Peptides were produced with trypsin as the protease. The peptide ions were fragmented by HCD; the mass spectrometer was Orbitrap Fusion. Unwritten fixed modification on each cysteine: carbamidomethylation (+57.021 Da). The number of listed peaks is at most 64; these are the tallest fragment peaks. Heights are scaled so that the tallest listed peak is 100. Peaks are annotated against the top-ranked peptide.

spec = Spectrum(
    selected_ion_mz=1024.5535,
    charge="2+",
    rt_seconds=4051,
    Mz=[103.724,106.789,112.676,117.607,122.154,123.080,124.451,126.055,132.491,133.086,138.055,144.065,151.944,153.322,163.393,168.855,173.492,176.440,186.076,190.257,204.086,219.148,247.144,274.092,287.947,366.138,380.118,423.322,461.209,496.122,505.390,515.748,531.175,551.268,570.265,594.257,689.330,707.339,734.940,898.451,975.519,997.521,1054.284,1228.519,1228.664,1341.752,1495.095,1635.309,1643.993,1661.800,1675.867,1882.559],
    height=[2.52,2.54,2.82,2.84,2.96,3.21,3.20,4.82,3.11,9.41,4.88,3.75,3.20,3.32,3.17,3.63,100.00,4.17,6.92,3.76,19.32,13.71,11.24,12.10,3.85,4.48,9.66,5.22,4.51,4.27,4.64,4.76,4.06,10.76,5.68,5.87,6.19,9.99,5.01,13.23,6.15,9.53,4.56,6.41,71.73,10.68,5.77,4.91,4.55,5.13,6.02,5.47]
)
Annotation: 1228.664 y11; 1341.752 y12; 247.144 b2; 594.257 b5; 707.339 b6; 689.330 b6-H2O; 219.148 a2; 570.265 internal-PGTWQ
Top hit: FVMTDLLPGTWQVLKDGK
Probability correct: 60%
Observed mass: 2047.092 Da